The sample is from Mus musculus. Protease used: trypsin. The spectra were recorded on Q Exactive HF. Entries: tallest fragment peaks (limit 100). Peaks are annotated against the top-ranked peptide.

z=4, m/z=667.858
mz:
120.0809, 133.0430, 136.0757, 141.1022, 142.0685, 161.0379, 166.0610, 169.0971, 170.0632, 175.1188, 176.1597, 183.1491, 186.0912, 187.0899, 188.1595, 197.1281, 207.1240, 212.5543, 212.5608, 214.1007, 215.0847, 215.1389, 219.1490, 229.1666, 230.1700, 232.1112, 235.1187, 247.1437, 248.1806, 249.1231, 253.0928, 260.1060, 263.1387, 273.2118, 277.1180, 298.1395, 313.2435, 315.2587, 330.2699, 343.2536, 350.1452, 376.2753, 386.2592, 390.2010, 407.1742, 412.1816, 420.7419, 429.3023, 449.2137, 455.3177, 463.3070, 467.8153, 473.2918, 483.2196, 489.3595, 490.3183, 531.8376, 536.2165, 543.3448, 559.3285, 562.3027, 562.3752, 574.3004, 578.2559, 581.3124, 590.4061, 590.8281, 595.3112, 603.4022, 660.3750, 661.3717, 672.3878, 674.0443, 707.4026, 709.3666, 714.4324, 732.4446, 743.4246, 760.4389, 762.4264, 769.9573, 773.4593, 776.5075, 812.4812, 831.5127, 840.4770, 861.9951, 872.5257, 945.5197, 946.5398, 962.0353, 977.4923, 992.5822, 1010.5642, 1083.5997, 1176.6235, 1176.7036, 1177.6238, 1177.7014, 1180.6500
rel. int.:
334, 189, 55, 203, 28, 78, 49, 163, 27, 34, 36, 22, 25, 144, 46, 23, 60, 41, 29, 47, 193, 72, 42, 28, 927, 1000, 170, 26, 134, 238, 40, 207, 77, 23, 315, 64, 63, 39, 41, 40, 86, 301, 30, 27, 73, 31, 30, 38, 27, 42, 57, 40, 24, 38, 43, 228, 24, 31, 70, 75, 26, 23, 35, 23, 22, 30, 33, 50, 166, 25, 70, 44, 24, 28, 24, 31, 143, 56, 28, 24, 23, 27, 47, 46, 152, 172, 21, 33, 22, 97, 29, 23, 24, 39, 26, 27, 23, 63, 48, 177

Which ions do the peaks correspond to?
imm. F 120.0809
a1 133.0430
intact tag 230.1700
a2 232.1112
b2 260.1060
int PAE 298.1395
int PHD 350.1452
y1 376.2753
int FEL 390.2010
b3 407.1742
int PAEN 412.1816
int PHDV 449.2137
y2-NH3 473.2918
int PAENA 483.2196
y2 490.3183
b4 536.2165
int NAK(+229.16) 543.3448
int PHDVE 578.2559
y8^2+ 590.8281
y3 603.4022
int ENAK(+229.16) 672.3878
y14^3+ 674.0443
int K(+229.16)PHD 707.4026
y4-H2O 714.4324
y4 732.4446
y5 831.5127
int PAENAK(+229.16) 840.4770
y11^2+ 861.9951
y6 946.5398
y13^2+ 962.0353
y14^2+ 1010.5642
y7 1083.5997
y8 1180.6500

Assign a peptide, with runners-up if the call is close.
1. C(+57.02)VFELPAENAK(+229.16)PHDVEINK(+229.16) - 99%

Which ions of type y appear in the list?
y1, y2, y3, y4, y5, y6, y7, y8, y11, y13 and y14.

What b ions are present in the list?
b2, b3 and b4.

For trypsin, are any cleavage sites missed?
Zero.

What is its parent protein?
Vesicle-associated membrane protein-associated protein B (Vapb, Q9QY76), residues 121 to 139.